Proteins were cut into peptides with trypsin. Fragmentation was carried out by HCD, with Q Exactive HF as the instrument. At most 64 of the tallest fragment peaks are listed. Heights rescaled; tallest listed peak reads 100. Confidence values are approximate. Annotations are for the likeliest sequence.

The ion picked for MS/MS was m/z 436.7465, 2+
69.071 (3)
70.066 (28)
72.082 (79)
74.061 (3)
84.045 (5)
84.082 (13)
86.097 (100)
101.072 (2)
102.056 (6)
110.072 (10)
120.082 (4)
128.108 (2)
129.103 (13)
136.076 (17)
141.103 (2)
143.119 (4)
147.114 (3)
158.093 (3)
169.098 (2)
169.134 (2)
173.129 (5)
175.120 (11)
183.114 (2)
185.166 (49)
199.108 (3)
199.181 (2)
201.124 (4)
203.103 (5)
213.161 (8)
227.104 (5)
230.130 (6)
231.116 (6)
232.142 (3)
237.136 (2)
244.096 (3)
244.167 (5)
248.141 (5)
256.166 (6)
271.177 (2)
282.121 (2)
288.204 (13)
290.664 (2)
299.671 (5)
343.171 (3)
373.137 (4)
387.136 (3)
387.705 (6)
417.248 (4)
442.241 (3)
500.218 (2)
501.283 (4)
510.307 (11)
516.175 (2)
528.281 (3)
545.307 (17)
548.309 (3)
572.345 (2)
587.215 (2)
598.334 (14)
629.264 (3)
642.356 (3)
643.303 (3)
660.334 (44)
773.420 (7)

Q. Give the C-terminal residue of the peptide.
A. That is arginine (R).

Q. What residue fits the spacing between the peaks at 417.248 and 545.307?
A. They sit 128.059 apart, and that matches glutamine (Q) (residue mass 128.059).

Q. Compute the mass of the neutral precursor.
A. It comes to 871.478 Da, via (m/z − 1.00728) × 2.

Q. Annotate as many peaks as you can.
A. V immonium 72.082, E-H2O immonium 84.045, L/I immonium 86.097, Q immonium 101.072, E immonium 102.056, y1-NH3+ 158.093, y1+ 175.120, a2+ 185.166, b2+ 213.161, internal-N[Deamidated]Q 244.096, y2-NH3+ 271.177, y2+ 288.204, internal-N[Deamidated]QE 373.137, y3+ 417.248, y4-NH3+ 528.281, y4+ 545.307, y5-NH3+ 643.303, y5+ 660.334, y6+ 773.420

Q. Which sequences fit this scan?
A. VIN[Deamidated]QELR
Confidence: almost certain

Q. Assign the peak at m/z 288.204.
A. Assignment for m/z 288.204: y2+, i.e. the last 2 residues (LR), charge 1+.

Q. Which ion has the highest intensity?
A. Peak at m/z 86.097, assigned L/I immonium: the immonium ion of leucine or isoleucine.

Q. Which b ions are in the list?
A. b2.

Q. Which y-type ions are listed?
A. y1, y2, y3, y4, y5 and y6.